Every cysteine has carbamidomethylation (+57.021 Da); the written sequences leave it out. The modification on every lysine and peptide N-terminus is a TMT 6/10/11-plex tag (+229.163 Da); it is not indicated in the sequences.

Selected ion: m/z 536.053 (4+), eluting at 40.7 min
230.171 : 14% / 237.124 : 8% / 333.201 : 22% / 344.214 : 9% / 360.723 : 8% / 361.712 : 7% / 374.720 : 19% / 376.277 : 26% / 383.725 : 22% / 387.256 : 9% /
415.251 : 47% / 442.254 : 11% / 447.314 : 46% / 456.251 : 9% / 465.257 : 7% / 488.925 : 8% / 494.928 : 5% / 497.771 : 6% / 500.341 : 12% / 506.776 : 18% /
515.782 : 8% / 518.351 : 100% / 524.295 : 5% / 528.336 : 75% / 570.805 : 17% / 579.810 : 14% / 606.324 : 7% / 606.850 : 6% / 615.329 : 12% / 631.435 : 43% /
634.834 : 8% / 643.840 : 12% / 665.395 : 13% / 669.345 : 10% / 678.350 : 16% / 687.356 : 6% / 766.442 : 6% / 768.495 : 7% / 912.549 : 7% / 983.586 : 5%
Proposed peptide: NAIHTYTQAGSHLAAK
Posterior probability: 99%
Calculated mass: 2140.1795 Da
Share of listed intensity explained: 90%
Bond coverage: 15 of 15
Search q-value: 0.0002
Taxon: Cricetulus griseus
Order not fixed by the main ion series: none
Fragment matches:
- y3, 518.351
- b3, 528.336
- b2, 415.251
- y2, 447.314
- y4, 631.435
- y1, 376.277
- b4(2+), 333.201
- b5(2+), 383.725
- b5-H2O(2+), 374.720
- b7-H2O(2+), 506.776
- b8-H2O(2+), 570.805
- b11-H2O(2+), 678.350
- cleaved tag, 230.171
- b8(2+), 579.810
- b4, 665.395
- b10(2+), 643.840
- a3, 500.341
- b9(2+), 615.329
- b6-H2O(2+), 456.251
- a2, 387.256
- b1, 344.214
- b10-H2O(2+), 634.834
- b7(2+), 515.782
- y5, 768.495
- y7, 912.549
- b9-H2O(2+), 606.324
- b6(2+), 465.257
- b11(2+), 687.356
- b5, 766.442
- y10(2+), 606.850
- y8, 983.586

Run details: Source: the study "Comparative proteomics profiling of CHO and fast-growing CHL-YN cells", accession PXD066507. In terms of species, the sample is from Cricetulus griseus. The sample: tmt channels: CHO-K1-IgG cells, CHL-YN-IgG cells, lung tissue (triplicates); fraction: 12. Protein cleavage by trypsin. The measurements used Orbitrap Fusion Lumos as the mass spectrometer and HCD for fragmentation.